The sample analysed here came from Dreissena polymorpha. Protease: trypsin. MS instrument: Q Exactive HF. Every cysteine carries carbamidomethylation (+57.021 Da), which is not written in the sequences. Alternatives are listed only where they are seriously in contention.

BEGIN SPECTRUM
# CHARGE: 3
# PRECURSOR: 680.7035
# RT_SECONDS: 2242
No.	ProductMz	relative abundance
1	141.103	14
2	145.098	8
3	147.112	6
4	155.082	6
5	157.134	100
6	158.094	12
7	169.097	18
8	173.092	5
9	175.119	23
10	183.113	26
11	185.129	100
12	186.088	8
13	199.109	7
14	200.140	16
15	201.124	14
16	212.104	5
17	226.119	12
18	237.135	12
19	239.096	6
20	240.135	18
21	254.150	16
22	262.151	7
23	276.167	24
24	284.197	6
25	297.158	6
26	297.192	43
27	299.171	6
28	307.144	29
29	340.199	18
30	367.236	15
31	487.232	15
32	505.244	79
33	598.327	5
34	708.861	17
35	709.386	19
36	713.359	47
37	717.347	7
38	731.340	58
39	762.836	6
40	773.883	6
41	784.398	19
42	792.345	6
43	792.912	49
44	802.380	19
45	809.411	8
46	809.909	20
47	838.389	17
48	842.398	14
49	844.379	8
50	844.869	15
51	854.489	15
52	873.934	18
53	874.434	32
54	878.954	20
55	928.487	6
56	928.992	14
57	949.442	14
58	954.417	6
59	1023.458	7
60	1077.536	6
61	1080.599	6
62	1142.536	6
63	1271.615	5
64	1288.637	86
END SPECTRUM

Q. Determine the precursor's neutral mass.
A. Multiplying (m/z − 1.00728) by 3 gives a neutral mass of 2039.089 Da.

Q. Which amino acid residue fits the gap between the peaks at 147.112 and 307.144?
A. Observed difference: 160.032. Matching residue: cysteine (C) with carbamidomethylation. Residue mass: 160.031.

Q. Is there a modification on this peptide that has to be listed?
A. No modifications to list.

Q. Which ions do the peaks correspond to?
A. 147.112 [y1 +K], 307.144 [y2 +C], 505.244 [y4 +PT], 731.340 [y6 +PE], 802.380 [y7 +A], 949.442 [y8 +F], 1077.536 [y9 +K], 1288.637 [y11 +PN], 708.861 [y12^2 +K], 792.912 [y14^2 +PA], 878.954 [y16^2 +TA], 928.487 [y17^2 +V], 185.129 [b2 +AL], 284.197 [b3 +V], 487.232 [y4-H2O], 1271.615 [y11-NH3], 784.398 [y14-NH3^2], 367.236 [b4-H2O], 157.134 [a2], 141.103 [int. AP-CO], 145.098 [int. TA-CO], 155.082 [int. TA-H2O], 169.097 [int. AP], 173.092 [int. TA], 183.113 [int. VT-H2O], 199.109 [int. PT], 200.140 [int. AK], 201.124 [int. VT], 212.104 [int. PN], 240.135 [int. APA], 297.192 [int. PAK], 340.199 [int. KPN], 928.992 [y17^2 isotope]

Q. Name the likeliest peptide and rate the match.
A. ALVTAPAKPNKFAPEPTCK - 99%